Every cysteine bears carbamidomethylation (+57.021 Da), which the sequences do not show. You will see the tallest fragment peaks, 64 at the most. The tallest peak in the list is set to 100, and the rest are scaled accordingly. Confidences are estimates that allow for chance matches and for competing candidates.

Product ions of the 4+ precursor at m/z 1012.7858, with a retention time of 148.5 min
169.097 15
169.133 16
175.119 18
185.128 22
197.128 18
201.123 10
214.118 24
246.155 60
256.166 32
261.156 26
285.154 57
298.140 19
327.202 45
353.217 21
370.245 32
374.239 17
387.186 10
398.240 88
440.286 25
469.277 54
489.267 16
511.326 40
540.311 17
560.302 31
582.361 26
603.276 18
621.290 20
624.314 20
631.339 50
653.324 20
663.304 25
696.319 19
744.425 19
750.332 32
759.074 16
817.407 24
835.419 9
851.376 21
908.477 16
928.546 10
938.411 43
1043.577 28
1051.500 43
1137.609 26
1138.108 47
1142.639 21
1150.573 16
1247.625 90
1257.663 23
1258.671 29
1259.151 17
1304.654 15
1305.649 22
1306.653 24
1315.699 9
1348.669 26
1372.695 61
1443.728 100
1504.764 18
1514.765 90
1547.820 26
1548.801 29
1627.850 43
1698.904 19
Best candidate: IADQPATIVAMHGLIVLVPGSKTYIGLNSFM[Oxidation]TGQDFVK [45%] or AHIALGDLDQAEAILNGAPAEISTKPELEAAHAQLELAR isolated at M+1 [15%] or another sequence or form [40%]
More than one peptide fits the precursor and some of the fragments.
Observed mass: 4047.114 Da
Interpreted peaks (best match):
169.097 15 ?
169.133 16 ?
175.119 18 ?
185.128 22 b2
197.128 18 y3(2+)
201.123 10 ?
214.118 24 ?
246.155 60 ?
256.166 32 ?
261.156 26 ?
285.154 57 ?
298.140 19 ?
327.202 45 ?
353.217 21 ?
370.245 32 ?
374.239 17 ?
387.186 10 ?
398.240 88 ?
440.286 25 ?
469.277 54 ?
489.267 16 ?
511.326 40 ?
540.311 17 ?
560.302 31 ?
582.361 26 ?
603.276 18 ?
621.290 20 ?
624.314 20 ?
631.339 50 ?
653.324 20 b13(2+)
663.304 25 ?
696.319 19 ?
744.425 19 ?
750.332 32 ?
759.074 16 ?
817.407 24 ?
835.419 9 ?
851.376 21 ?
908.477 16 ?
928.546 10 ?
938.411 43 ?
1043.577 28 ?
1051.500 43 ?
1137.609 26 ?
1138.108 47 ?
1142.639 21 ?
1150.573 16 ?
1247.625 90 ?
1257.663 23 ?
1258.671 29 ?
1259.151 17 y23(2+)
1304.654 15 ?
1305.649 22 b13
1306.653 24 b13 isotope
1315.699 9 y24(2+)
1348.669 26 ?
1372.695 61 ?
1443.728 100 ?
1504.764 18 ?
1514.765 90 ?
1547.820 26 ?
1548.801 29 ?
1627.850 43 b31(2+)
1698.904 19 ?

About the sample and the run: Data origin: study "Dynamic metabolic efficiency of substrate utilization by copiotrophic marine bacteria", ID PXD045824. Species listed for the study: Alteromonas macleodii and Ruegeria pomeroyi DSS-3. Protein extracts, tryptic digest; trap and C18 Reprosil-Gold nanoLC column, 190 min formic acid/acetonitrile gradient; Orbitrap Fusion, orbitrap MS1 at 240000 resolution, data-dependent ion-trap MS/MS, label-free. The sample: strain: DSS-3; material: cells; medium: glucose + acetate. The peptides result from digestion with trypsin. Tandem mass spectra were obtained on Orbitrap Fusion.